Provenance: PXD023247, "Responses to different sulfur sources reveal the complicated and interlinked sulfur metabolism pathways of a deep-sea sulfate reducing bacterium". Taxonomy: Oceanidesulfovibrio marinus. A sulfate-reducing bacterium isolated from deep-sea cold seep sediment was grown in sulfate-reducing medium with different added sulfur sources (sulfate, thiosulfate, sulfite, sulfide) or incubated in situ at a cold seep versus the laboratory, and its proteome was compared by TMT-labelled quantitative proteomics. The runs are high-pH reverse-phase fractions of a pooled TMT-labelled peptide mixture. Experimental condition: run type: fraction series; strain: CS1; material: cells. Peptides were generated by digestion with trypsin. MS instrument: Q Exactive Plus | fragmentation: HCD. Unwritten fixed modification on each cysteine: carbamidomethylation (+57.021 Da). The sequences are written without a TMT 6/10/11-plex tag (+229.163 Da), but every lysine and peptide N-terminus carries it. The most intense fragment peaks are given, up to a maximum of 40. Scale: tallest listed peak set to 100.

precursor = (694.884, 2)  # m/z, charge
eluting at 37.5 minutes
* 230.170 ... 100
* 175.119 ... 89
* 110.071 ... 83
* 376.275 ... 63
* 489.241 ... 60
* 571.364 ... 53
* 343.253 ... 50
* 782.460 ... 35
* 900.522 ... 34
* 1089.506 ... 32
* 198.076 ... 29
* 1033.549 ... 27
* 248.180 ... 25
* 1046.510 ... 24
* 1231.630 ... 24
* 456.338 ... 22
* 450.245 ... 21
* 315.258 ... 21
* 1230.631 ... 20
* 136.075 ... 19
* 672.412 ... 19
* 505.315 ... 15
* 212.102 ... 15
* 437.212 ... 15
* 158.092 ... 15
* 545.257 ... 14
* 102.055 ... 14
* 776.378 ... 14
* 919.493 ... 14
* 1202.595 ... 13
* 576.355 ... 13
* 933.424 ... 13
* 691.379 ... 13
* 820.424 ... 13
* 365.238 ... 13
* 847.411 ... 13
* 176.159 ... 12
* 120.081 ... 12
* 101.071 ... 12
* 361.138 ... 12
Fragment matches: 175.119 (y1 +R), 489.241 (y4 +NAE), 933.424 (y8), 1046.510 (y9 +L), 343.253 (b1 +I), 456.338 (b2 +L), 672.412 (b4 +SE), 900.522 (b6 +LD), 158.092 (y1-NH3), 315.258 (a1), 102.055 (E immonium), 230.170 (tag ion)
Candidates, best first: {"ILSELDNAER": "99%"}
Formula: C56[13C]4H102N15[15N]O21
Matched intensity: 42%
Cleavages seen: 5 of 9
Source protein: NADH-quinone oxidoreductase subunit D (DQK91_08940, A0A6P1ZI24)
Protein's organism: Oceanidesulfovibrio marinus
Neutral mass: 1387.753 Da
Termini: one end was not made by the enzyme